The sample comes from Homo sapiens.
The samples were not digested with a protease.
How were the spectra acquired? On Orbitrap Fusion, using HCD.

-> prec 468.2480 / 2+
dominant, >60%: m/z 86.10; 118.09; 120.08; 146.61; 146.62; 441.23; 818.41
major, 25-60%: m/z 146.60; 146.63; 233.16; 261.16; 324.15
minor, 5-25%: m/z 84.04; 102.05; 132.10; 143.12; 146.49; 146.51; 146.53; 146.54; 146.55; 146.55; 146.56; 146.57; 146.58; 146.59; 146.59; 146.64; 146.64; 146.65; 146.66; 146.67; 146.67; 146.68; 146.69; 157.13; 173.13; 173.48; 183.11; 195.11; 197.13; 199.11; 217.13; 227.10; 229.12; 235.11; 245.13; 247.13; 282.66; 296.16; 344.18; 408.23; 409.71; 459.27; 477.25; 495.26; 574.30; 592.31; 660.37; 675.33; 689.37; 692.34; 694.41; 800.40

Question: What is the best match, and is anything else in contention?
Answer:
- FLFSPPEV (high, 99%)

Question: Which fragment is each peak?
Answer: 118.09: y_1, 247.13: y_2, 344.18: y_3, 441.23: y_4, 675.33: y_6, 261.16: b_2, 408.23: b_3, 495.26: b_4, 592.31: b_5, 689.37: b_6, 818.41: b_7, 229.12: y_2-H2O, 477.25: b_4-H2O, 574.30: b_5-H2O, 800.40: b_7-H2O, 233.16: a_2, 195.11: PP internal, 199.11: PE-CO internal, 227.10: PE internal, 235.11: FS internal, 324.15: PPE internal, 84.04: imm(E-H2O), 86.10: imm(L/I), 102.05: imm(E), 120.08: imm(F)

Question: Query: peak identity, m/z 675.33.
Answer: The peak at m/z 675.33 belongs to y_6, i.e. the last 6 residues (FSPPEV), charge 1+.

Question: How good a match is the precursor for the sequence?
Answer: Against the calculated m/z of 468.2473, the error is +1.5 ppm.

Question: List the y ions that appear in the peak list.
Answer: y1, y2, y3, y4 and y6.

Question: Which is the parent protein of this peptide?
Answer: Transforming acidic coiled-coil-containing protein 3 (TACC3, Q9Y6A5), residues 22 to 29.